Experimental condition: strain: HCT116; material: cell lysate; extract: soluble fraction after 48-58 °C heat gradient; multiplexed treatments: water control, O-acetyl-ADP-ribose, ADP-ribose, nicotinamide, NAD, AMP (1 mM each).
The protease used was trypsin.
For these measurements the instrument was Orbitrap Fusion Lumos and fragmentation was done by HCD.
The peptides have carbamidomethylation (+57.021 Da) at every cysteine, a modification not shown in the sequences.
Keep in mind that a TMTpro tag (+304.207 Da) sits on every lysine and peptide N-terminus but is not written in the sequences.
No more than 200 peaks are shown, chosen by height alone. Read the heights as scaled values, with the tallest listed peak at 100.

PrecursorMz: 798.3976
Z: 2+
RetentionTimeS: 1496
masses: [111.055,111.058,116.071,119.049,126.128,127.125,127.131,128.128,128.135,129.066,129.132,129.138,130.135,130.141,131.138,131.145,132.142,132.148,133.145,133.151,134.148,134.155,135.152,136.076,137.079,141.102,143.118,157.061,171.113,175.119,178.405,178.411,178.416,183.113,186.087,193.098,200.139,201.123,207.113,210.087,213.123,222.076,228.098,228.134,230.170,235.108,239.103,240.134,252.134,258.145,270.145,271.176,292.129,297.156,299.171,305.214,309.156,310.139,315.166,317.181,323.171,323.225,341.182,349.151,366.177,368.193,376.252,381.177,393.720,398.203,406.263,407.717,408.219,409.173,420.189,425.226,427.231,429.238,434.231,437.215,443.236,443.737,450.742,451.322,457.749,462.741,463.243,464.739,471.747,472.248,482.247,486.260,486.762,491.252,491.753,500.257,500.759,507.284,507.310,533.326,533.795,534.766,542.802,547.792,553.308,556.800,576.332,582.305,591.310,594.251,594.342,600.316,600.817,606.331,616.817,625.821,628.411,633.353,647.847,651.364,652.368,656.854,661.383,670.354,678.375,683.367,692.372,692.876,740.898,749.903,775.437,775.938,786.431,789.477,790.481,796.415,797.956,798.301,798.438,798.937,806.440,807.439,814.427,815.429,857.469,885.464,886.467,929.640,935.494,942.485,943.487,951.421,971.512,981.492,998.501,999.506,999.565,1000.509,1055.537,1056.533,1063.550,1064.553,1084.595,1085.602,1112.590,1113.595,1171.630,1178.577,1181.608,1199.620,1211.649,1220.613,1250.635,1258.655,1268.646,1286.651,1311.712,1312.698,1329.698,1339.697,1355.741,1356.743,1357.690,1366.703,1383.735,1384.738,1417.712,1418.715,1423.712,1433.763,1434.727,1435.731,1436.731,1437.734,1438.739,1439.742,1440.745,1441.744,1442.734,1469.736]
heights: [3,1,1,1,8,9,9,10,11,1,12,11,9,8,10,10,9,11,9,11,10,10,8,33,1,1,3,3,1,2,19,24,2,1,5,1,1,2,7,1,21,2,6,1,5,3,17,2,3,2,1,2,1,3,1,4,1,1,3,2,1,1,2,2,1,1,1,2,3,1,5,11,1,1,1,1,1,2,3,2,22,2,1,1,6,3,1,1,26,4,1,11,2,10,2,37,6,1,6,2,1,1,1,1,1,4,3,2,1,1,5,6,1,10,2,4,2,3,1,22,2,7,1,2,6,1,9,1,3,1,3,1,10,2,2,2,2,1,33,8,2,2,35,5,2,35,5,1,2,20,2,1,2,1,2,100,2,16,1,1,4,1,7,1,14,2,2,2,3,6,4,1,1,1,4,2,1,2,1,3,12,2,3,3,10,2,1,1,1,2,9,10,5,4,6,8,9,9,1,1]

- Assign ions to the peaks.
  239.10 = y(2), 310.14 = y(3), 406.26 = b(1), 507.31 = b(2), 594.34 = b(3), 651.36 = b(4), 814.43 = b(5), 885.46 = b(6), 942.49 = b(7), 999.51 = b(8), 1112.59 = b(9), 1199.62 = b(10), 1286.65 = b(11), 1357.69 = b(12), 292.13 = y(3)-H2O, 576.33 = b(3)-H2O, 633.35 = b(4)-H2O, 796.42 = b(5)-H2O, 981.49 = b(8)-H2O, 1181.61 = b(10)-H2O, 1268.65 = b(11)-H2O, 786.43 = a(5), 857.47 = a(6), 971.51 = a(8), 1084.60 = a(9), 1171.63 = a(10), 1258.66 = a(11), 1329.70 = a(12), 129.07 = int AG, 143.12 = int GL-CO, 171.11 = int GL, 183.11 = int LS-H2O, 186.09 = int AGG, 201.12 = int LS, 207.11 = int YA-CO, 228.13 = int GGL, 235.11 = int YA, 240.13 = int GLS-H2O, 258.15 = int GLS, 299.17 = int AGGL, 315.17 = int GGLS, 349.15 = int GYAG, 409.17 = int TSGY, 136.08 = Y immonium, 305.21 = whole tag, 126.13 = reporter ion, 127.13 = reporter ion, 127.13 = reporter ion, 128.13 = reporter ion, 128.14 = reporter ion, 129.13 = reporter ion, 129.14 = reporter ion, 130.14 = reporter ion, 130.14 = reporter ion, 131.14 = reporter ion, 131.15 = reporter ion, 132.14 = reporter ion, 132.15 = reporter ion, 133.15 = reporter ion, 133.15 = reporter ion, 134.15 = reporter ion, 134.16 = reporter ion, 135.15 = reporter ion, 137.08 = Y immonium isotope, 652.37 = b(4) isotope, 815.43 = b(5) isotope, 886.47 = b(6) isotope, 943.49 = b(7) isotope, 1000.51 = b(8) isotope, 1085.60 = a(9) isotope, 1113.60 = b(9) isotope

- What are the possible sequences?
  TTSGYAGGLSSAYG
How sure: confident

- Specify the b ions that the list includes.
  b1, b2, b3, b4, b5, b6, b7, b8, b9, b10, b11 and b12.

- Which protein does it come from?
  Keratin, type II cytoskeletal 8 (KRT8, P05787), residues 415 to 428.